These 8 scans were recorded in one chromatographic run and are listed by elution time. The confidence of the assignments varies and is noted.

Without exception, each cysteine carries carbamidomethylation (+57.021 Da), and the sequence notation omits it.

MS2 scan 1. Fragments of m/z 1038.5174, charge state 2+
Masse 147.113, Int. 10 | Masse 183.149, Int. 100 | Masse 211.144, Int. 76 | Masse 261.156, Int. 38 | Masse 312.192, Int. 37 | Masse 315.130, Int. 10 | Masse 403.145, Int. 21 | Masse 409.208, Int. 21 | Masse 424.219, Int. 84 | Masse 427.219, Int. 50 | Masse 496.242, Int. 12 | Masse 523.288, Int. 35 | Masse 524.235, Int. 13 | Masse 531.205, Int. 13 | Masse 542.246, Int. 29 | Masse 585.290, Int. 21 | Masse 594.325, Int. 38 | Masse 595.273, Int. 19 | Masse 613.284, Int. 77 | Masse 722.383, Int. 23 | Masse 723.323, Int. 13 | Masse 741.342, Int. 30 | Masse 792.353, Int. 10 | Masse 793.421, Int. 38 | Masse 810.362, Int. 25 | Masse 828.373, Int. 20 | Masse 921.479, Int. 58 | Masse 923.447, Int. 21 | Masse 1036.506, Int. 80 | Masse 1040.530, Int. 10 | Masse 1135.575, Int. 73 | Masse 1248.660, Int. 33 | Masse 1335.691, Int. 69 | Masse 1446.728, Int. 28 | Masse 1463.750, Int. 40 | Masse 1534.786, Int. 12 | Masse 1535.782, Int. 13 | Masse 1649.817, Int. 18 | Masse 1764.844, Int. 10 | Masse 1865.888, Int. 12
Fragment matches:
| m/z | ion |
|---|---|
| 147.113 | y1 |
| 261.156 | y2 |
| 424.219 | y3 |
| 523.288 | y4 |
| 594.325 | y5 |
| 722.383 | y6 |
| 793.421 | y7 |
| 921.479 | y9 |
Suggested sequence: (fo)-ALTDNAQSLVNGAAQAVYNK
ID confidence: 0.20
Not ruled out: ALTDNAQS(fo)LVNGAAQAVYNK, probability 0.10; ALT(fo)DNAQSLVNGAAQAVYNK, probability 0.10; none of these, probability 0.60

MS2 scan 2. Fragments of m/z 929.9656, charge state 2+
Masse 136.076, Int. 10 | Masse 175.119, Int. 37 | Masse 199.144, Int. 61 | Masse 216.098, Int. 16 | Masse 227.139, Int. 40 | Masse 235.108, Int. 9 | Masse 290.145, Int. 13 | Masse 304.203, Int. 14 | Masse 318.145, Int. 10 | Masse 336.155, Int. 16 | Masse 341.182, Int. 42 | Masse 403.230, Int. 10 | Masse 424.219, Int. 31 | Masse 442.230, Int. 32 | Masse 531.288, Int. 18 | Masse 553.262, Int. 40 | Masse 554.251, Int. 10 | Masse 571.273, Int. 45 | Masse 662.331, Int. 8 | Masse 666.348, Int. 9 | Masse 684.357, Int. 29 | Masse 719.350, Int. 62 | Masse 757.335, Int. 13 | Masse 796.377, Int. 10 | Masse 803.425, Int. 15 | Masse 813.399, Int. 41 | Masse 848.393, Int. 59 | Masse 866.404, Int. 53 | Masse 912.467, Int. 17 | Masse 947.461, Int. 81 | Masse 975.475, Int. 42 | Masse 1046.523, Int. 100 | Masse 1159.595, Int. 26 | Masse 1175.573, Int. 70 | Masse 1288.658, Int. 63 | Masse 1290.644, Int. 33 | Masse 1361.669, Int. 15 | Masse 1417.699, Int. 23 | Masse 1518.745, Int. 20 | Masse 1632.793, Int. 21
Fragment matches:
| m/z | ion |
|---|---|
| 175.119 | y1 |
| 290.145 | y2 |
| 403.230 | y3 |
| 531.288 | y4 |
| 662.331 | y5 |
| 719.350 | y6 |
| 848.393 | y7 |
| 947.461 | y8 |
| 1046.523 | y9 |
| 1175.573 | y10 |
| 1288.658 | y11 |
| 1417.699 | y12 |
| 1518.745 | y13 |
| 1632.793 | y14 |
| 227.139 | b2 |
| 341.182 | b3 |
| 442.230 | b4 |
| 571.273 | b5 |
| 684.357 | b6 |
| 813.399 | b7 |
| 912.467 | b8 |
| 424.219 | b4-H2O |
| 553.262 | b5-H2O |
| 554.251 | b5-NH3 |
| 666.348 | b6-H2O |
| 796.377 | b7-NH3 |
| 199.144 | a2 |
| 216.098 | int. NT |
Suggested sequence: (+26)-SLNTELEVVEGMQIDR
ID confidence: 0.75
Not ruled out: none of these, probability 0.25

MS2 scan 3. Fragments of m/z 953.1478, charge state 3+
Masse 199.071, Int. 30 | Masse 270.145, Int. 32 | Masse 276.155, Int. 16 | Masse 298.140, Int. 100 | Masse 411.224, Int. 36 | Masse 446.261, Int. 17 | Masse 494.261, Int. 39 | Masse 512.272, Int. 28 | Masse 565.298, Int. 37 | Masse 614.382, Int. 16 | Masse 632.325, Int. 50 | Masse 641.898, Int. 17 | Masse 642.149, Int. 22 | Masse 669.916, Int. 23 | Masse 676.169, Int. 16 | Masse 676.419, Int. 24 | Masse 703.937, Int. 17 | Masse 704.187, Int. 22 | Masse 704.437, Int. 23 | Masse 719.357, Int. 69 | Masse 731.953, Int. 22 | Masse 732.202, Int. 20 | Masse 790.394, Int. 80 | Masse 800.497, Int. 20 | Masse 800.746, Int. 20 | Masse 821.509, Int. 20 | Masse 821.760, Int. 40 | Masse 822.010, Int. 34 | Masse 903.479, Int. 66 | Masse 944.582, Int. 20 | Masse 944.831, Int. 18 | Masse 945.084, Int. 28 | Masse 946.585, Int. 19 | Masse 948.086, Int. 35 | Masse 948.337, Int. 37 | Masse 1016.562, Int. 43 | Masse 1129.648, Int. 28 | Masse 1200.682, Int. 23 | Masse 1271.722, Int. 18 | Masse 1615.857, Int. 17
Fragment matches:
| m/z | ion |
|---|---|
| 276.155 | y2 |
| 446.261 | y4 |
| 632.325 | y6 |
| 719.357 | y7 |
| 790.394 | y8 |
| 903.479 | y9 |
| 1016.562 | y10 |
| 1129.648 | y11 |
| 1200.682 | y12 |
| 1271.722 | y13 |
| 1615.857 | y17 |
| 199.071 | b2 |
| 298.140 | b3 |
| 411.224 | b4 |
| 512.272 | b5 |
| 494.261 | b5-H2O |
| 565.298 | b6-H2O |
| 270.145 | a3 |
Suggested sequence: (+26)-DGVLTAGNCSQITDGAAALLLASGEAVEK
ID confidence: 0.90
Modified residues: an acetaldehyde adduct on the N-terminus; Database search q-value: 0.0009; Taxon: Synechocystis sp.

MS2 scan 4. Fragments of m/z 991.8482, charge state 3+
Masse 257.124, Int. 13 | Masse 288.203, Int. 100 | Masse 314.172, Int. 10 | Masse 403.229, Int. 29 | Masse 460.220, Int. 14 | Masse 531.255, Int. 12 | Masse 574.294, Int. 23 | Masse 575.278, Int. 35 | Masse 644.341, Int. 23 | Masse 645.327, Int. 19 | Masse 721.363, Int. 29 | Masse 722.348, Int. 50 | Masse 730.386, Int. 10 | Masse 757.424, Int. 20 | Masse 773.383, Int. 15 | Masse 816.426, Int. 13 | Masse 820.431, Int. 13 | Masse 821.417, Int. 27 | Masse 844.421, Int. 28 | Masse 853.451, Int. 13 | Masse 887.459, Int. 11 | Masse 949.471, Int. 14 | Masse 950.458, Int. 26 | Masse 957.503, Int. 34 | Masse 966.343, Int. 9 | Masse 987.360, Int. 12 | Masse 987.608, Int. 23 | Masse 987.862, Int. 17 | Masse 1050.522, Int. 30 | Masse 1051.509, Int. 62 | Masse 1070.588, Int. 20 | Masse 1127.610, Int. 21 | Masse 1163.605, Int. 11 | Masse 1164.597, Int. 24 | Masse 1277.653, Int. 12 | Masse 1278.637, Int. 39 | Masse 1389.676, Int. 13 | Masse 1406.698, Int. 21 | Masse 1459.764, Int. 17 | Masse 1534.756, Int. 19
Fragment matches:
| m/z | ion |
|---|---|
| 288.203 | y2 |
| 403.229 | y3 |
| 575.278 | y5 |
| 722.348 | y6 |
| 821.417 | y7 |
| 950.458 | y8 |
| 1051.509 | y9 |
| 1164.597 | y10 |
| 1278.637 | y11 |
| 1406.698 | y12 |
| 1534.756 | y13 |
| 887.459 | y24³⁺ |
| 314.172 | b3 |
| 574.294 | b5 |
| 645.327 | b6 |
| 773.383 | b7 |
| 844.421 | b8 |
| 957.503 | b9 |
| 1070.588 | b10 |
| 1127.610 | b11 |
| 1389.676 | y12-NH3 |
| 816.426 | a8 |
| 257.124 | int. QQ |
| 460.220 | int. PYAQ |
| 531.255 | int. PYAQA |
| 644.341 | int. PYAQAL |
Suggested sequence: IAEPYAQALIGLAQQQNLTEVFGDN(deam)LR
ID confidence: 0.99
Modified residues: deamidation on N25; Elemental formula: C132H209N35O43; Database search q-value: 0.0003; Taxon: Synechocystis sp.

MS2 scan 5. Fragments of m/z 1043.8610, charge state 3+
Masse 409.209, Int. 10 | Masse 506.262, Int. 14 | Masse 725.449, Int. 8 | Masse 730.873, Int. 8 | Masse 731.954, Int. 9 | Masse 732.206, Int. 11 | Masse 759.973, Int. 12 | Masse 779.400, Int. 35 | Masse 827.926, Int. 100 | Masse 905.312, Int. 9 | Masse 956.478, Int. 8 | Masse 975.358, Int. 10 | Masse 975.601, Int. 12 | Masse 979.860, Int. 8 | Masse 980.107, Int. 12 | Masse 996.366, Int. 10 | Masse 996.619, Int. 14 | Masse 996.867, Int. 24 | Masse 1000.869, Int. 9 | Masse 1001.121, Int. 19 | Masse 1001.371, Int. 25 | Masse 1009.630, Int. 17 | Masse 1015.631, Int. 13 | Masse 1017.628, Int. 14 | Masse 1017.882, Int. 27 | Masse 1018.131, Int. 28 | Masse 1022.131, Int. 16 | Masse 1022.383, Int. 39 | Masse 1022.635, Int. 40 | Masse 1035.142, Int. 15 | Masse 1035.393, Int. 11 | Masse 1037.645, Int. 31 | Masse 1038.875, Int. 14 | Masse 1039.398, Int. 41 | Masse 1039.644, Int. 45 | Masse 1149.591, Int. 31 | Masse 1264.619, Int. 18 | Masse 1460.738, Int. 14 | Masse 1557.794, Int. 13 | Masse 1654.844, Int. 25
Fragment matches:
| m/z | ion |
|---|---|
| 1149.591 | y10 |
| 1264.619 | y11 |
| 1460.738 | y13 |
| 730.873 | y13²⁺ |
| 1557.794 | y14 |
| 779.400 | y14²⁺ |
| 1654.844 | y15 |
| 827.926 | y15²⁺ |
| 956.478 | b9-H2O |
| 409.209 | int. PPVN(deam) |
| 506.262 | int. PPPVN(deam) |
Suggested sequence: ELMTDLGITLATSEPPPVN(deam)TAVEEFIANR
ID confidence: 0.60
Not ruled out: none of these, probability 0.40

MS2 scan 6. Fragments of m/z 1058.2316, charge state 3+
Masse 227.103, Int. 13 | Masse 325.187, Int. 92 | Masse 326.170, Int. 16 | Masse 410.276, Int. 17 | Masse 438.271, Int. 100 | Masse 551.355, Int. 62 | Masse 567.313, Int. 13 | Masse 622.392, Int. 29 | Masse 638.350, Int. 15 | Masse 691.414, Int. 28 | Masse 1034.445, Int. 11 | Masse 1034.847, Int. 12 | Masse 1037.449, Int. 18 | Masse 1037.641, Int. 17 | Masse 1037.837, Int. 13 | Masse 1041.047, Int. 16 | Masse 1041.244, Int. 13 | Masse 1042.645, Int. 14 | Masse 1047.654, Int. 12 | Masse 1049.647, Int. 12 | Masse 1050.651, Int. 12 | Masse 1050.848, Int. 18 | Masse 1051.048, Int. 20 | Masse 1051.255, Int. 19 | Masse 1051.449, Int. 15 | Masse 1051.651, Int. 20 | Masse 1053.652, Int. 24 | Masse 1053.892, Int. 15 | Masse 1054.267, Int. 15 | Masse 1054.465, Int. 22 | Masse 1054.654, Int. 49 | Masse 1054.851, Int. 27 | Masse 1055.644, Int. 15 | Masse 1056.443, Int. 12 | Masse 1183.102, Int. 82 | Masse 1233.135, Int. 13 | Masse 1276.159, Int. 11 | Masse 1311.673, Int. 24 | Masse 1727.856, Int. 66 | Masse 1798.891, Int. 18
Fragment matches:
| m/z | ion |
|---|---|
| 1727.856 | y15 |
| 1798.891 | y16 |
| 1183.102 | y22²⁺ |
| 1276.159 | y24²⁺ |
| 1311.673 | y25²⁺ |
| 325.187 | b3 |
| 438.271 | b4 |
| 551.355 | b5 |
| 622.392 | b6 |
| 691.414 | b7-H2O |
| 410.276 | a4 |
| 227.103 | int. PE |
| 326.170 | int. VPE |
| 567.313 | int. PEVVAA |
Suggested sequence: (+26)-LGQLLASVPEVVAAAPWLAQESDRCPALGK
ID confidence: 0.40
Not ruled out: none of these, probability 0.60

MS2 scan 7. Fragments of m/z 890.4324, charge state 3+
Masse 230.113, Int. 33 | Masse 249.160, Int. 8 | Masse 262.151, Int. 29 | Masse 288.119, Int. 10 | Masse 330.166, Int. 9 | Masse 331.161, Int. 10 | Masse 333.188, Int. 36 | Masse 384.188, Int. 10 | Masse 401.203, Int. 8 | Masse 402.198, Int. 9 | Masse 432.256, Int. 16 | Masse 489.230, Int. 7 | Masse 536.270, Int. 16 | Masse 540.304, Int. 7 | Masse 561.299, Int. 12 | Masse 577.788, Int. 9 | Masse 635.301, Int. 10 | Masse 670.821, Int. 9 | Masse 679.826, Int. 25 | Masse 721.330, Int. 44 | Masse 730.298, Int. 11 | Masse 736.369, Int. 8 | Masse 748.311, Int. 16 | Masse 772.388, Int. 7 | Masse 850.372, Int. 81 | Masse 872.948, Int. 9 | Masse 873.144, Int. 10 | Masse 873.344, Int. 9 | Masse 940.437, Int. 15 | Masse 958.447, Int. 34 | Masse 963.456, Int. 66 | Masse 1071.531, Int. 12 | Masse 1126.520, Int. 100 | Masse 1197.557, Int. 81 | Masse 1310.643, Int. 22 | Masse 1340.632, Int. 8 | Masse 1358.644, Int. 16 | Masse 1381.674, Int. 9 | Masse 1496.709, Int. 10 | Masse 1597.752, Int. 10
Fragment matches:
| m/z | ion |
|---|---|
| 262.151 | y2 |
| 333.188 | y3 |
| 432.256 | y4 |
| 561.299 | y5 |
| 721.330 | y6 |
| 850.372 | y7 |
| 963.456 | y8 |
| 1126.520 | y9 |
| 1197.557 | y10 |
| 1310.643 | y11 |
| 1381.674 | y12 |
| 1496.709 | y13 |
| 1597.752 | y14 |
| 230.113 | b2 |
| 331.161 | b3 |
| 402.198 | b4 |
| 489.230 | b5 |
| 748.311 | b8 |
| 958.447 | b10 |
| 1071.531 | b11 |
| 1358.644 | b14 |
| 384.188 | b4-H2O |
| 730.298 | b8-H2O |
| 940.437 | b10-H2O |
| 1340.632 | b14-H2O |
| 288.119 | int. TDA |
| 330.166 | int. LTD |
| 401.203 | int. LTDA |
| 540.304 | int. PILTD |
Suggested sequence: TQTASN(deam)GSPILTDALAYLECEVASR as its M+1 isotope
ID confidence: 0.90
Modified residues: deamidation on N6; Elemental formula: C112H182N30O43S; Taxon: Synechocystis sp.

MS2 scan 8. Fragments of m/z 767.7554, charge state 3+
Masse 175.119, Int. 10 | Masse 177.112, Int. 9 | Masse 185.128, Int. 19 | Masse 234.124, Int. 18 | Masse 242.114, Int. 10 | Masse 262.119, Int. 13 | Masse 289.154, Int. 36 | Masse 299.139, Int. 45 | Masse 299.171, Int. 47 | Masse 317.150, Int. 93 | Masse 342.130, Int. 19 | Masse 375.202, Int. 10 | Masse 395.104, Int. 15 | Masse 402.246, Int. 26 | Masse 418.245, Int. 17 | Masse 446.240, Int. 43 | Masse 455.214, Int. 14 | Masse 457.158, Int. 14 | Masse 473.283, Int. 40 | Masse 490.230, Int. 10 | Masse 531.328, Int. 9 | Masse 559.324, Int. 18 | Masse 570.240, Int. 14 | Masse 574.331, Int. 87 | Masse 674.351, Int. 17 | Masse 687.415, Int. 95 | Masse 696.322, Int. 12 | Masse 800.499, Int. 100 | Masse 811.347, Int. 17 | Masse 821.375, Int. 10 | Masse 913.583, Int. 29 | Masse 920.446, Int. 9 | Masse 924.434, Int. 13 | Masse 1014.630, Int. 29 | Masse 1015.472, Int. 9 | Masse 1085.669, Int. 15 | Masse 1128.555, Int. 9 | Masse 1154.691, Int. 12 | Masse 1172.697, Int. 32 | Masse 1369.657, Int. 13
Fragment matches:
| m/z | ion |
|---|---|
| 175.119 | y1 |
| 402.246 | y3 |
| 473.283 | y4 |
| 574.331 | y5 |
| 687.415 | y6 |
| 800.499 | y7 |
| 913.583 | y8 |
| 1014.630 | y9 |
| 1085.669 | y10 |
| 1172.697 | y11 |
| 185.128 | b2 |
| 299.171 | b3 |
| 446.240 | b4 |
| 559.324 | b5 |
| 674.351 | b6 |
| 1015.472 | b9 |
| 1128.555 | b10 |
| 1154.691 | y11-H2O |
| 1369.657 | b13-H2O |
| 418.245 | a4 |
| 531.328 | a5 |
| 234.124 | int. NF-CO |
| 262.119 | int. NF |
| 342.130 | int. PDE |
| 375.202 | int. LNF |
| 455.214 | int. PDEI |
| 457.158 | int. DPDE |
| 490.230 | int. NFID |
Suggested sequence: ALNFIDPDEISATILLTALNR as its M+1 isotope
ID confidence: 0.99
Modified residues: none; Elemental formula: C103H170N26O33; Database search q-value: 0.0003; Taxon: Synechocystis sp.

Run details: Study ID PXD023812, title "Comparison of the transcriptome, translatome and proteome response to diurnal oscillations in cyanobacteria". Organism: Synechocystis sp. PCC 6803 substr. GT-I. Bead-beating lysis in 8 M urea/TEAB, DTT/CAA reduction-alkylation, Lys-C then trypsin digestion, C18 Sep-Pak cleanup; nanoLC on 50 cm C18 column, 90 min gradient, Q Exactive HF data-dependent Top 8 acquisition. Recorded for this sample: strain: PCC 6803 substrain GT-I; material: cells; medium: BG-11; setting: turbidostat photobioreactor, artificial day-night light regime, 7% CO2. The digest was prepared with trypsin. Fragment spectra were generated by HCD and measured on Q Exactive HF.